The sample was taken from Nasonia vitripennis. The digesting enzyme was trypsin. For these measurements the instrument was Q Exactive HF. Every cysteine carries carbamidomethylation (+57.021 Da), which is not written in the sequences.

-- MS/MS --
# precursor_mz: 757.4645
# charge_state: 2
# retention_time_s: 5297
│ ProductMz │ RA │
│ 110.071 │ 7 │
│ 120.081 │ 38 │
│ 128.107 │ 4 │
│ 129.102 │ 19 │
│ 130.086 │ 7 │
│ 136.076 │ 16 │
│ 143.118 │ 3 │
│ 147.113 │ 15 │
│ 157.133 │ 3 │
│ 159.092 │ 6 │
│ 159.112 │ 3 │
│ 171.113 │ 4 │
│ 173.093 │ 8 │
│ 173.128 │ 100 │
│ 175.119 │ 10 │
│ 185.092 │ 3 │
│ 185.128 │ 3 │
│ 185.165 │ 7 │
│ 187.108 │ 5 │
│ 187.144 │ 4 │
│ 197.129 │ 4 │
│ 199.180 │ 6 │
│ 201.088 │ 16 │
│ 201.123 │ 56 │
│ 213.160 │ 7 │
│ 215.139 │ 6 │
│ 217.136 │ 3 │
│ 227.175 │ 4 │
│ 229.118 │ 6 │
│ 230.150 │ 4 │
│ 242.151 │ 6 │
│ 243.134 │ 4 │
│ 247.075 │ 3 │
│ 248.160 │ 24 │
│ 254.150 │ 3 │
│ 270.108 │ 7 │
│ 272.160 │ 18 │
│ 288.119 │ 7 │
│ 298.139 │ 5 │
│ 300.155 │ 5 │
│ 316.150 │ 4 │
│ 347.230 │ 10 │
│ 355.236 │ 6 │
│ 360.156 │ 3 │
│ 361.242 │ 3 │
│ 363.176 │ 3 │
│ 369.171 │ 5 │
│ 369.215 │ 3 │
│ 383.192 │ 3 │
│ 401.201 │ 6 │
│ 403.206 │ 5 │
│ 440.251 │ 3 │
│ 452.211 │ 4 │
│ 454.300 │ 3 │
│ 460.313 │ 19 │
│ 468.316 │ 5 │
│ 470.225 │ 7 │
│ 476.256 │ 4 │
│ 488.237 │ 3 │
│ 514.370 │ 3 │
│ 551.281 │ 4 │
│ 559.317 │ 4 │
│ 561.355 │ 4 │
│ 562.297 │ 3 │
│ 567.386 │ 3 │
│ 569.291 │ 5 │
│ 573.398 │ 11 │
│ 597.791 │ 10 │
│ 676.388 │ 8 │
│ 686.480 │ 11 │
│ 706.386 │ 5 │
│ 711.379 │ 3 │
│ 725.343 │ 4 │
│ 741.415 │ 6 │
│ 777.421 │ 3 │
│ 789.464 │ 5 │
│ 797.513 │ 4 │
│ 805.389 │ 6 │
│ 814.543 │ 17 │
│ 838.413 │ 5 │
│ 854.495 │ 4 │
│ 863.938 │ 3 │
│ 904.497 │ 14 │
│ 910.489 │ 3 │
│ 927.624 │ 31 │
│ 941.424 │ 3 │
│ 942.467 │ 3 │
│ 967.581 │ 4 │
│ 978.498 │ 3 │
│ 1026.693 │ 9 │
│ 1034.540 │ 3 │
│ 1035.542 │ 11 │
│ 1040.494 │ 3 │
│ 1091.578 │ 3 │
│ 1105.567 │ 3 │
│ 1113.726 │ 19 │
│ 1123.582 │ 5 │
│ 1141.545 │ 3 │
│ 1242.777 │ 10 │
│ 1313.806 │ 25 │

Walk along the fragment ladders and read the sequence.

The uncharged mass of the precursor at m/z 757.4645 (2+) is 1512.914 Da.

y series, C-terminal end first, starting from the mass of water plus a proton (19.018):
y1 147.113: +128.095 = K
y2 248.160: +101.047 = T
y3 347.230: +99.070 = V
y4 460.313: +113.083 = L/I
y5 573.398: +113.085 = L/I
y6 686.480: +113.082 = L/I
y7 814.543: +128.063 = Q
y8 927.624: +113.081 = L/I
y9 1026.693: +99.069 = V
y10 1113.726: +87.033 = S
y11 1242.777: +129.051 = E
y12 1313.806: +71.029 = A
Step from the final y ion to the whole peptide (MH+): 200.12 = a mass that would fit L/I + S, or T + V

Beginning at a proton (1.007), read the b ions from the N-terminus:
b2 201.123: +200.116 = a mass that would fit L/I + S, or T + V
b3 272.160: +71.037 = A
b4 401.201: +129.041 = E
b5 488.237: +87.036 = S

What the steps support is <gap 200.116>AESVLQLLLVTK; they leave the rest open. Read L as L or I.

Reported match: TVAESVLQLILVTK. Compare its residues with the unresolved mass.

Gap 200.116 -> TV (200.116)
The peptide's calculated mass is 1512.913 Da.

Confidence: 0.99
Identified fragments:
- 147.113: y1+
- 248.160: y2+
- 347.230: y3+
- 460.313: y4+
- 573.398: y5+
- 686.480: y6+
- 814.543: y7+
- 927.624: y8+
- 1026.693: y9+
- 1113.726: y10+
- 1242.777: y11+
- 1313.806: y12+
- 201.123: b2+
- 272.160: b3+
- 401.201: b4+
- 488.237: b5+
- 129.102: y1-H2O+
- 130.086: y1-NH3+
- 230.150: y2-H2O+
- 797.513: y7-NH3+
- 254.150: b3-H2O+
- 383.192: b4-H2O+
- 470.225: b5-H2O+
- 569.291: b6-H2O+
- 173.128: a2+
- 143.118: internal-VA-CO
- 159.112: internal-SV-CO
- 171.113: internal-VA
- 173.093: internal-AE-CO
- 185.165: internal-VL-CO
- 187.108: internal-SV
- 199.180: internal-LI-CO
- 201.088: internal-AE
- 213.160: internal-VL
- 227.175: internal-LI
- 242.151: internal-LQ
- 270.108: internal-AES-H2O
- 288.119: internal-AES
- 298.139: internal-ESV-H2O
- 300.155: internal-VAE
- 316.150: internal-ESV
- 355.236: internal-LQL
- 454.300: internal-VLQL
- 468.316: internal-LQLI
Probable second peptide in the scan: FSQPHQILTALMDIDSLITK (3+, m/z 757.74): y3+ 361.242, y6+ 676.388, y8+ 904.497, y9+ 1035.542